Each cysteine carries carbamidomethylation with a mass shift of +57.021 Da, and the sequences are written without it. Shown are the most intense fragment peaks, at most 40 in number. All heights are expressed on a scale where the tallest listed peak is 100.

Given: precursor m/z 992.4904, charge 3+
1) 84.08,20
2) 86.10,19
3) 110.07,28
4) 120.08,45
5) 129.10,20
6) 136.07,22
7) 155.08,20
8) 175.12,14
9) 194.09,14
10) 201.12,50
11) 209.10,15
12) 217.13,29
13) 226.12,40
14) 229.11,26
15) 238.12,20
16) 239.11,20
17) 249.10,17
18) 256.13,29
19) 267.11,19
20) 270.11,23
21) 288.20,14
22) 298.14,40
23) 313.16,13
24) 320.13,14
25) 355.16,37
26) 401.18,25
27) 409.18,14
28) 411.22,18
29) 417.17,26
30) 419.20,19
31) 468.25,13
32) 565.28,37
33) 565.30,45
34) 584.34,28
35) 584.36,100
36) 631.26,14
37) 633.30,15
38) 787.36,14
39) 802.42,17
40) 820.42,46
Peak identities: 175.12 is y1 +R; 288.20 is y2 +L; 584.36 is y5 +PQA; 787.36 is y15++; 229.11 is b2 +DL; 298.14 is b3-H2O; 411.22 is b4-H2O; 201.12 is a2; 355.16 is internal PQE; 86.10 is immonium L/I; 136.07 is immonium Y
Interpretation: DLSLPQEASNYLASSQSGSNNIDPQALR (uncertain)

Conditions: Conditions of this sample: organism: Helicobacter pylori. The enzyme used for digestion was trypsin.